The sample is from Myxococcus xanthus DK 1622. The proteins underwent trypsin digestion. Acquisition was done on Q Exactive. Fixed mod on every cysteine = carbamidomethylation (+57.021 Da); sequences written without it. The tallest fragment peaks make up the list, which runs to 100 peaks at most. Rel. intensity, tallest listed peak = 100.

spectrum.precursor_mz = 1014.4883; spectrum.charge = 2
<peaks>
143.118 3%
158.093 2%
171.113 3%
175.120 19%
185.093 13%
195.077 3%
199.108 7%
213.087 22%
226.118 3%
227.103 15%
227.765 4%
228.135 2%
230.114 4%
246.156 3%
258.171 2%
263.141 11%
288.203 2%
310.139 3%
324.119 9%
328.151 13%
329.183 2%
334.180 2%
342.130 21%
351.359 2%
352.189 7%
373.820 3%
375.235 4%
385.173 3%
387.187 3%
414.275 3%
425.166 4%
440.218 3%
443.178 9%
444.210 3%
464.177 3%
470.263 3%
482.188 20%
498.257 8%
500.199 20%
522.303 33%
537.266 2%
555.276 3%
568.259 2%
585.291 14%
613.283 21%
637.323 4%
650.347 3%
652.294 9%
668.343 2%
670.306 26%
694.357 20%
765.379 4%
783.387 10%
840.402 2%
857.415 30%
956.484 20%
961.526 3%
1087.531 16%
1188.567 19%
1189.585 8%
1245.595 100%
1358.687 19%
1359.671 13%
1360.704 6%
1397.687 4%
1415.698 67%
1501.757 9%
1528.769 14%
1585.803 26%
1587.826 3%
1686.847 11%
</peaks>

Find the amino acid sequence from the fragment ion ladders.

Precursor m/z 1014.4883, charge 2+, neutral mass 2026.962 Da.

The y ladder begins at 19.018 (water plus a proton) and is read from the C-terminus:
y1 175.120: +156.102 = R
y2 288.203: +113.083 = L/I
y3 375.235: +87.032 = S
y4 522.303: +147.068 = F
y6 694.357: +172.054 = a gap that fits D + G (order open)
y7 857.415: +163.058 = Y
y8 956.484: +99.069 = V
y9 1087.531: +131.047 = M
y10 1188.567: +101.036 = T
y11 1245.595: +57.028 = G
y12 1358.687: +113.092 = L/I
y13 1415.698: +57.011 = G
y14 1528.769: +113.071 = L/I
y15 1585.803: +57.034 = G
y16 1686.847: +101.044 = T
Gap between the last y ion and the whole peptide (MH+): 341.12 = residues not identified by this step

b series, read from the N-terminus, beginning at a proton (1.007):
b2 213.087: +212.080 = a gap that fits D + P (order open)
b3 342.130: +129.043 = E
b4 443.178: +101.048 = T
b5 500.199: +57.021 = G
b6 613.283: +113.084 = L/I
b7 670.306: +57.023 = G
b8 783.387: +113.081 = L/I
b9 840.402: +57.015 = G

These singly charged ions give only part of the sequence: <gap 212.080>ETGLGLGTMVY<gap 172.054>FSLR. Any L could be I.

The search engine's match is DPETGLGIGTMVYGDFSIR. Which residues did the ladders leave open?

212.080: DP, 212.080 by calculation
172.054: GD, 172.048 by calculation
Its calculated mass is 2026.967 Da, and the precursor gives 2026.962.

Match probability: 0.99
Marked peaks:
143.12	internal GL-CO
158.09	y1-NH3
171.11	internal GL
175.12	y1
185.09	a2
195.08	b2-H2O
199.11	internal PE-CO
213.09	b2
227.10	internal PE
228.14	internal GLG
263.14	internal VY
288.20	y2
310.14	internal PET-H2O
324.12	b3-H2O
328.15	internal PET
329.18	internal TGLG
342.13	b3
375.24	y3
385.17	internal PETG
425.17	b4-H2O
443.18	b4
482.19	b5-H2O
498.26	internal PETGL
500.20	b5
522.30	y4
555.28	internal PETGLG
585.29	a6
613.28	b6
652.29	b7-H2O
670.31	b7
694.36	y6
765.38	b8-H2O
783.39	b8
840.40	b9
857.42	y7
956.48	y8
1087.53	y9
1188.57	y10
1245.60	y11
1358.69	y12
1397.69	y13-H2O
1415.70	y13
1528.77	y14
1585.80	y15
1686.85	y16